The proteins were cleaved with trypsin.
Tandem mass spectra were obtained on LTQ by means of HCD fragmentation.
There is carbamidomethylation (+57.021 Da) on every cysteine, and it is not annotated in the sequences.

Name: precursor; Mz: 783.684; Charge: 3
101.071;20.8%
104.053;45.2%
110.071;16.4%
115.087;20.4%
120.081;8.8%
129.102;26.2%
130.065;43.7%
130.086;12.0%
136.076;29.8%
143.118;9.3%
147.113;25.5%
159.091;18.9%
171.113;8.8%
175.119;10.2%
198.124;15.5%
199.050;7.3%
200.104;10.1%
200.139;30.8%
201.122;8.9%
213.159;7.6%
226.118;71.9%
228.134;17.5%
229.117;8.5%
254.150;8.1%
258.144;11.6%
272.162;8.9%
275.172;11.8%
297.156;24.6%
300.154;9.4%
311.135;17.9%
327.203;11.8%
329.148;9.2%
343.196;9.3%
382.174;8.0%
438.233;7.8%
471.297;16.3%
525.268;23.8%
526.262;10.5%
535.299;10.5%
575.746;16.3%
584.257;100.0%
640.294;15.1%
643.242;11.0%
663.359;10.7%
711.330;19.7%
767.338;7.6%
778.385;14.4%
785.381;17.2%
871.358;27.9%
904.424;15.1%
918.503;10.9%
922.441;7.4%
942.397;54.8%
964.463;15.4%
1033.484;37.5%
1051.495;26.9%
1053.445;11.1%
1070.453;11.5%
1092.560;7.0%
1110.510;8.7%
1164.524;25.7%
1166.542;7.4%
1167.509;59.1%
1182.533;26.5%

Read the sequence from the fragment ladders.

The precursor sits at m/z 783.684 with charge 3+, so the neutral mass is 2348.030 Da.

Reading from the C-terminal end, the y series starts at water plus a proton (19.018):
y1 147.113: +128.095 = K
y2 275.172: +128.059 = Q
y3 438.233: +163.061 = Y
y4 525.268: +87.035 = S
y5 640.294: +115.026 = D
y6 711.330: +71.036 = A
y7 871.358: +160.028 = C(+57.02)
y8 942.397: +71.039 = A
y9 1070.453: +128.056 = Q
y10 1167.509: +97.056 = P
The gap from the last y ion to the whole peptide (MH+) is 1181.53, which corresponds to a stretch of undetermined residues

b fragments, read from the N-terminus, starting with one proton (1.007):
b2 228.134: +227.127 = a mass that would fit A + R, or L/I + N, or Q + V
b3 327.203: +99.069 = V
b5 535.299: +208.096 = a mass that would fit A + H
b6 663.359: +128.060 = Q
b7 778.385: +115.026 = D
b8 964.463: +186.078 = W
b9 1051.495: +87.032 = S
b10 1182.533: +131.038 = M

Putting the steps together: [gap 227.127]V[gap 208.096]QDWSMPQACADSYQK. This is not a full sequence.

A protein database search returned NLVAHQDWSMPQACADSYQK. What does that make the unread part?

NL weighs 227.127, for the gap of 227.127.
AH weighs 208.096, for the gap of 208.096.
The peptide's calculated mass is 2348.031 Da.

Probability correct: 99%
Peak annotations: 147.11 is y1, 275.17 is y2, 438.23 is y3, 525.27 is y4, 640.29 is y5, 711.33 is y6, 871.36 is y7, 942.40 is y8, 1070.45 is y9, 1167.51 is y10, 584.26 is y10++, 228.13 is b2, 327.20 is b3, 535.30 is b5, 663.36 is b6, 778.39 is b7, 964.46 is b8, 1051.50 is b9, 1182.53 is b10, 129.10 is y1-H2O, 130.09 is y1-NH3, 258.14 is y2-NH3, 575.75 is y10-NH3++, 1033.48 is b9-H2O, 1164.52 is b10-H2O, 200.14 is a2, 143.12 is internal VA-CO, 171.11 is internal VA, 198.12 is internal PQ-CO, 200.10 is internal QA, 213.16 is internal LV, 226.12 is internal PQ, 297.16 is internal PQA, 101.07 is Q immonium, 104.05 is M immonium, 110.07 is H immonium, 136.08 is Y immonium, 159.09 is W immonium